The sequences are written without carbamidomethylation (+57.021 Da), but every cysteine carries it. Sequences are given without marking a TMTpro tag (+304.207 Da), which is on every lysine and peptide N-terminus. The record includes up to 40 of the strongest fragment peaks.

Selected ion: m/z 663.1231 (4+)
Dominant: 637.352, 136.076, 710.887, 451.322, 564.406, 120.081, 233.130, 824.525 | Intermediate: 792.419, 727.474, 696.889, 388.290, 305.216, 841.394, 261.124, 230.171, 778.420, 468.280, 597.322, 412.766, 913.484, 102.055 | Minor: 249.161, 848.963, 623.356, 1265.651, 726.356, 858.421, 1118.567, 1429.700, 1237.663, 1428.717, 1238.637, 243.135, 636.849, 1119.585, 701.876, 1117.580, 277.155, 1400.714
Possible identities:
1) YEEDKFYLEPYLK (firm)
PTMs: only the fixed ones | Theoretical neutral mass: 2648.4559 Da | Mass error: +2.8 ppm | Share of listed intensity explained: 83% | Bond coverage: 11 of 12 | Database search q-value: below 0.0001 | Observed mass: 2648.463 Da | Order not fixed by the main ion series: E3-D4
Assigned peaks:
* 102.055 = E immonium
* 120.081 = F immonium
* 136.076 = Y immonium
* 233.130 = PY-CO internal
* 243.135 = LE internal
* 249.161 = YL-CO internal
* 261.124 = PY internal
* 277.155 = YL internal
* 305.216 = intact tag
* 412.766 = y4++
* 451.322 = y1
* 468.280 = b1
* 564.406 = y2
* 597.322 = b2
* 637.352 = b5++
* 701.876 = b6-H2O++
* 710.887 = b6++
* 727.474 = y3
* 792.419 = b7++
* 824.525 = y4
* 841.394 = b4
* 848.963 = b8++
* 913.484 = b9++

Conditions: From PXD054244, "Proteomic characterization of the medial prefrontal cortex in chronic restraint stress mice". The sample was sourced from Mus musculus. Experimental condition: material: medial prefrontal cortex. Enzyme used for proteolysis: trypsin. Acquired on Orbitrap Fusion Lumos.